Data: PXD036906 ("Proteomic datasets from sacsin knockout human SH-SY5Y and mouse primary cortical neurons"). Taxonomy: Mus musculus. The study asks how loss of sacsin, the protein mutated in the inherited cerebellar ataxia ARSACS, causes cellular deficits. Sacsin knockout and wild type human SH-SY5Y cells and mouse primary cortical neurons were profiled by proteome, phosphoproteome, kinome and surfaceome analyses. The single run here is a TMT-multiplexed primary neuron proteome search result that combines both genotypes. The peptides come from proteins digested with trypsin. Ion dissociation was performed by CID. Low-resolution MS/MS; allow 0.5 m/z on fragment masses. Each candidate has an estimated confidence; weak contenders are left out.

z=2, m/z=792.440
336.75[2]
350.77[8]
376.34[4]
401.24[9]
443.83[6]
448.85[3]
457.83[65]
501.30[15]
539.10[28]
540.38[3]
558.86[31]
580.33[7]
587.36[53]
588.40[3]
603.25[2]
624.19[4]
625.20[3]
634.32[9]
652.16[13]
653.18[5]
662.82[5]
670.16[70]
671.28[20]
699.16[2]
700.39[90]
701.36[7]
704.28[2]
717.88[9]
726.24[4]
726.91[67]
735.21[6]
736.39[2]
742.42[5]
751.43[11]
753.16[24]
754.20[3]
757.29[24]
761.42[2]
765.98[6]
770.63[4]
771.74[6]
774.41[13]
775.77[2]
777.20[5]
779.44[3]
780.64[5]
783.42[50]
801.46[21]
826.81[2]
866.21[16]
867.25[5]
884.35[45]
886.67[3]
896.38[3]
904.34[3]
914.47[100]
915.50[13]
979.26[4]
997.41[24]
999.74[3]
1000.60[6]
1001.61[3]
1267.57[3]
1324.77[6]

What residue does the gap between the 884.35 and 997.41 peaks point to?
Delta = 113.06; match: leucine or isoleucine (L/I) (residue mass 113.08).

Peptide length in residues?
10 residues long.

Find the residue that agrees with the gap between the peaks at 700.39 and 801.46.
The spacing comes out at 101.07. That corresponds to threonine (T), residue mass 101.05.

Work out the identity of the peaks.
670.16	y6
884.35	y8
997.41	y9
587.36	b1
700.39	b2
801.46	b3
914.47	b4
1001.61	b5
501.30	b5²⁺
558.86	b6²⁺
1267.57	b7
634.32	b7²⁺
1324.77	b8
726.91	b9²⁺
652.16	y6-H2O
866.21	y8-H2O
717.88	b9-H2O²⁺
886.67	a4
783.42	precursor-H2O²⁺
588.40	b1 M+1
671.28	y6 M+1
701.36	b2 M+1
915.50	b4 M+1

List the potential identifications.
[TMT6plex]-K[TMT6plex]ITISDC[Trioxidation]GQL
Reliability: probable

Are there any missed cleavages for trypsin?
missed=1; after K1.

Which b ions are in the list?
b1, b2, b3, b4, b5, b6, b7, b8 and b9.